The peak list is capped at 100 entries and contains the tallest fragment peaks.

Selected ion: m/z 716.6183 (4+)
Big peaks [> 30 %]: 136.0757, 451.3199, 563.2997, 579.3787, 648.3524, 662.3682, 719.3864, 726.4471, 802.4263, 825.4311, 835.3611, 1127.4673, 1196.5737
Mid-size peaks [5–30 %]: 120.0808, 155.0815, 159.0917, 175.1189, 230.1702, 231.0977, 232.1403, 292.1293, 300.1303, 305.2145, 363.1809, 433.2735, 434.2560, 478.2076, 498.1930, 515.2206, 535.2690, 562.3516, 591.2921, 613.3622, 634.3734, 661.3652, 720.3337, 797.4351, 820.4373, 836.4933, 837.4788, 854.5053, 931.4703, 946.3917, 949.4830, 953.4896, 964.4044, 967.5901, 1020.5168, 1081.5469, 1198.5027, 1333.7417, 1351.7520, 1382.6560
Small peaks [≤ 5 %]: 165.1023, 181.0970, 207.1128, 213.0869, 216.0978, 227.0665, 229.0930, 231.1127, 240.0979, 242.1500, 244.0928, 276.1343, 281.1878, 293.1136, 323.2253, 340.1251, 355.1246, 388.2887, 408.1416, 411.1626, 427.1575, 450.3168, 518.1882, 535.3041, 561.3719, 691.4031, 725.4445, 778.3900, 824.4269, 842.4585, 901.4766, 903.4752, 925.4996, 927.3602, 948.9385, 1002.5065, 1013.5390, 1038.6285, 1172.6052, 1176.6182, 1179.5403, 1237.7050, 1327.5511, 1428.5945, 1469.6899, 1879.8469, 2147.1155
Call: [+304.2071]-EEVYQQDWSQNNALQFQK[+304.2071] (0.99)
Calculated mass: 2862.4434 Da | Mass error: +0.3 ppm | Share of listed intensity explained: 53% | Cleavages seen: 15 of 17 | Protein: Glutamate receptor ionotropic, NMDA 2A (Grin2a, Q00959) | Residues whose order the peaks leave open: Q10-N12
What each peak is: 120.0808 Imm-F; 136.0757 Imm-Y; 159.0917 Imm-W; 216.0978 SQ internal; 229.0930 NN internal; 242.1500 LQ internal; 244.0928 QD internal; 276.1343 QF internal; 292.1293 YQ internal; 300.1303 NNA internal; 305.2145 whole tag; 434.2560 b(1); 451.3199 y(1); 535.3041 a(2); 561.3719 y(2)-H2O; 562.3516 y(2)-NH3; 563.2997 b(2); 579.3787 y(2); 634.3734 a(3); 662.3682 b(3); 726.4471 y(3); 797.4351 a(4); 825.4311 b(4); 836.4933 y(4)-H2O; 837.4788 y(4)-NH3; 854.5053 y(4); 925.4996 a(5); 953.4896 b(5); 967.5901 y(5); 1038.6285 y(6); 1081.5469 b(6); 1179.5403 b(7)-NH3; 1196.5737 b(7); 1382.6560 b(8); 1469.6899 b(9); 1879.8469 b(13)-NH3

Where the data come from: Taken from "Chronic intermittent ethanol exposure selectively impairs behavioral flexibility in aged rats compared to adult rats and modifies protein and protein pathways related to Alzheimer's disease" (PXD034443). This sample is of Rattus norvegicus origin. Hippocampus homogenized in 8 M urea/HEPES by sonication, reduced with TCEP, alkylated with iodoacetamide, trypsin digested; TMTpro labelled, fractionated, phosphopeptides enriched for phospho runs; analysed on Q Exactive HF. The sample: material: hippocampus; time: young adult (8 weeks old at start); tmt mix: ethanol gavage and water gavage rats; fraction: 22. The proteins were cleaved with trypsin. The peptides were measured on Q Exactive HF.